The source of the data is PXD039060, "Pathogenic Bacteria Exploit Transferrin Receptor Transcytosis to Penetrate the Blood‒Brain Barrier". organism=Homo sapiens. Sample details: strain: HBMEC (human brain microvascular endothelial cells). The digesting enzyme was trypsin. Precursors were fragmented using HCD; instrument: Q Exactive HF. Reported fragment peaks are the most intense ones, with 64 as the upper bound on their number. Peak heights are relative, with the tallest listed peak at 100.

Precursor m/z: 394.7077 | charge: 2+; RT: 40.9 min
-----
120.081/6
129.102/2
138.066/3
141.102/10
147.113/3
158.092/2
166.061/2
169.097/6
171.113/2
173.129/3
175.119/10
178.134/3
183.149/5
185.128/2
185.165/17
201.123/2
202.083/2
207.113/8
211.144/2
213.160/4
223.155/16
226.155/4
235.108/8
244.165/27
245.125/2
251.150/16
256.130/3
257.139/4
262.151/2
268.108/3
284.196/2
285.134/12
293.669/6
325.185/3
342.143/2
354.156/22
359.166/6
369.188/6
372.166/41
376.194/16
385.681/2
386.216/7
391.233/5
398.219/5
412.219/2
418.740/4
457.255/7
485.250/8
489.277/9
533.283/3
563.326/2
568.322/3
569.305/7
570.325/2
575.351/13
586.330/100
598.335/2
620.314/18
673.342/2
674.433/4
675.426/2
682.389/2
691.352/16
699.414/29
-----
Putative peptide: PASFPNR
ID confidence: 98%
Calculated monoisotopic mass: 787.3977 Da
Precursor mass error: +4.0 ppm
Cleavages seen: 5 of 6
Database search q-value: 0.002
Peptide ends: one end was not made by the enzyme
Order not shown by the fragments: P5-N6
Assigned peaks:
y_1	175.119
y_3	386.216
y_4	533.283
y_5	620.314
y_6	691.352
b_2	169.097
b_3	256.130
y_1-NH3	158.092
y_3-NH3	369.188
y_6-H2O	673.342
a_2	141.102
imm F	120.081